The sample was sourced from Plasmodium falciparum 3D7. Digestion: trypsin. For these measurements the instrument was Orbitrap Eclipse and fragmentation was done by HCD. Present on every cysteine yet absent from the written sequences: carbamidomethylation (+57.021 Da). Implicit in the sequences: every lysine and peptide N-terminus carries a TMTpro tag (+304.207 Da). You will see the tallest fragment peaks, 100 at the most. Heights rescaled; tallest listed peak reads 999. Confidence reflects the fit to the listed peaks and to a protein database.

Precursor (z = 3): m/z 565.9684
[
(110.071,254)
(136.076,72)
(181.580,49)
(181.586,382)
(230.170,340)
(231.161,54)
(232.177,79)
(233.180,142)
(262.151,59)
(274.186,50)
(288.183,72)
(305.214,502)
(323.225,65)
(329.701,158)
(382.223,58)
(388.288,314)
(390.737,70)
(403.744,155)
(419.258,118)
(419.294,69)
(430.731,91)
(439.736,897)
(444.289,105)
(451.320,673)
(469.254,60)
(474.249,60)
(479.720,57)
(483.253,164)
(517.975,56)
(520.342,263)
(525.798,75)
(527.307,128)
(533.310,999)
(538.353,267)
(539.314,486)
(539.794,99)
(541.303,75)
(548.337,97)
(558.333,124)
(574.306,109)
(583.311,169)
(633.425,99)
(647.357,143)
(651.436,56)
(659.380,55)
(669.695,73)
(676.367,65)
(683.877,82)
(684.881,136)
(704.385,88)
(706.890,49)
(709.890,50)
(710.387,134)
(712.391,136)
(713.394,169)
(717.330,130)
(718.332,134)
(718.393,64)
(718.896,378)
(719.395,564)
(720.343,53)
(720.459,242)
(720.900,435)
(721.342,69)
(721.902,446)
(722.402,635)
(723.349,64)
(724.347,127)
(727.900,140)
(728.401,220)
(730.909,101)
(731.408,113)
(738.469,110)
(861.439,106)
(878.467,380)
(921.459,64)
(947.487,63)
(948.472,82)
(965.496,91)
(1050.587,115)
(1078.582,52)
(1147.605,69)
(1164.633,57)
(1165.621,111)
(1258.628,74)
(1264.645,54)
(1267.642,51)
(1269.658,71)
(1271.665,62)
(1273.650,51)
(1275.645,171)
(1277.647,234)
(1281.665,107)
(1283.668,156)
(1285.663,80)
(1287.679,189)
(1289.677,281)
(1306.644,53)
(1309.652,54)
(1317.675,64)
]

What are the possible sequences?
RNTSDSLS(+79.97)K [98%]

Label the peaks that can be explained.
451.320 [y1], 731.408 [y3], 231.161 [b1++], 288.183 [b2++], 382.223 [b4++], 878.467 [b5], 439.736 [b5++], 965.496 [b6], 483.253 [b6++], 1078.582 [b7], 539.794 [b7++], 520.342 [y2-H3PO4], 633.425 [y3-H3PO4], 713.394 [y3-H2O], 720.459 [y4-H3PO4], 558.333 [b2-NH3], 659.380 [b3-NH3], 329.701 [b3-H2O++], 861.439 [b5-NH3], 430.731 [b5-H2O++], 947.487 [b6-H2O], 948.472 [b6-NH3], 474.249 [b6-H2O++], 1147.605 [b8-H3PO4], 574.306 [b8-H3PO4++], 1050.587 [a7], 533.310 [p-H3PO4+++], 305.214 [intact tag]

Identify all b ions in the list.
b1, b2, b4, b5, b6 and b7.